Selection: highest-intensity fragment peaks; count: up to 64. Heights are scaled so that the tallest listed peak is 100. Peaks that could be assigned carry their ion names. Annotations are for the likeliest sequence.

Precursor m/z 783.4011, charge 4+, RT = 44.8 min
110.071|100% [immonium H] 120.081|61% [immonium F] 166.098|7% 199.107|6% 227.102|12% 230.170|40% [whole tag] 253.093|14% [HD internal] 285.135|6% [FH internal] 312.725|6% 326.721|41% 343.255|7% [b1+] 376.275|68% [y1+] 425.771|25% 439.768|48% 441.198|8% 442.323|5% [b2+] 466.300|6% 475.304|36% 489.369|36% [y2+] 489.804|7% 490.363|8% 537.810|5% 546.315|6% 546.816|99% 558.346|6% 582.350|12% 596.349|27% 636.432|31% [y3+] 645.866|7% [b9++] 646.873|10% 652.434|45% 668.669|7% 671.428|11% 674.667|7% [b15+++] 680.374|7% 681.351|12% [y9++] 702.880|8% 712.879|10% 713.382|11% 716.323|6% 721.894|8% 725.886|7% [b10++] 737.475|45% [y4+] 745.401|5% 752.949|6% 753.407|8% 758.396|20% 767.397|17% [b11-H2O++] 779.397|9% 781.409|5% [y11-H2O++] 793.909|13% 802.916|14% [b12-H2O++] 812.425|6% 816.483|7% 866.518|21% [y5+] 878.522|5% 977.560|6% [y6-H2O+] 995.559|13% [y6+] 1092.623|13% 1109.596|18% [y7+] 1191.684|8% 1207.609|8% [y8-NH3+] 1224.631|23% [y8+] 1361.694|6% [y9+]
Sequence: (+229.16)-LVRPEVDVMC(+57.02)TAFHDNEETFLK(+229.16) + a sodium ion in place of a proton (+21.982 Da) (site open)
Certainty: highly likely
From protein: Albumin (ALB, P02768)
Neutral mass: 3129.575 Da

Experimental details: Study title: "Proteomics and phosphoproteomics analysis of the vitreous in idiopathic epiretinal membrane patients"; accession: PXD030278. The sample analysed here came from Homo sapiens. Experimental condition: material: vitreous humor. The enzyme used for digestion was trypsin. Acquired on Orbitrap Exploris 480 with HCD.